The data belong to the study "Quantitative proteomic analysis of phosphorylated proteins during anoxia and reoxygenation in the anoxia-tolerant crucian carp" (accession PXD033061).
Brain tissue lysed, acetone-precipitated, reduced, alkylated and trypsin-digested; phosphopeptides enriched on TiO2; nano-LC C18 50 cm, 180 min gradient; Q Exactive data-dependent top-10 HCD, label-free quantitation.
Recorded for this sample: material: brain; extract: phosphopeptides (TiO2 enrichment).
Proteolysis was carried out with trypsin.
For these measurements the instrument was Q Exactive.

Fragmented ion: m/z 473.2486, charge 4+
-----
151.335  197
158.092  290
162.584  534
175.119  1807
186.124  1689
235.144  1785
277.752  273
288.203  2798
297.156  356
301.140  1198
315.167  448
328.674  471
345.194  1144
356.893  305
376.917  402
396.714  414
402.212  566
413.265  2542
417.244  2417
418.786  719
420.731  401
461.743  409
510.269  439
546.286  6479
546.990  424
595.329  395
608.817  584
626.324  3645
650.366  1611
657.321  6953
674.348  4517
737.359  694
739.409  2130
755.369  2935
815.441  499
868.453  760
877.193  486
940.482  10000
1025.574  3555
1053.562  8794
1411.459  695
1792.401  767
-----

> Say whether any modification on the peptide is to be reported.
No modification to report.

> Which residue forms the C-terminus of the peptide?
R, arginine.

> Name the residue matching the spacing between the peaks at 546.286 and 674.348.
A difference of 128.062 is observed; it matches glutamine (Q), residue mass 128.059.

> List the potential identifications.
GKEPSRLGDIYQEELR - 99%

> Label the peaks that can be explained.
m/z 158.092: y1-NH3+
m/z 175.119: y1+
m/z 186.124: b2+
m/z 288.203: y2+
m/z 297.156: b3-H2O+
m/z 315.167: b3+
m/z 328.674: y5-H2O++
m/z 417.244: y3+
m/z 461.743: b9-H2O++
m/z 546.286: y4+
m/z 608.817: b11++
m/z 626.324: PSRLGD internal
m/z 657.321: y5-NH3+
m/z 674.348: y5+
m/z 737.359: b13++
m/z 940.482: b9+
m/z 1025.574: a10+
m/z 1053.562: b10+

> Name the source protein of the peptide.
Glial fibrillary acidic protein (gfap, P48677, Carassius auratus), residues 39 to 54; the same sequence is also encoded elsewhere (other genes: 2).

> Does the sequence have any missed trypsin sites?
Cleavage was missed after K2 and R6, for a total of 2.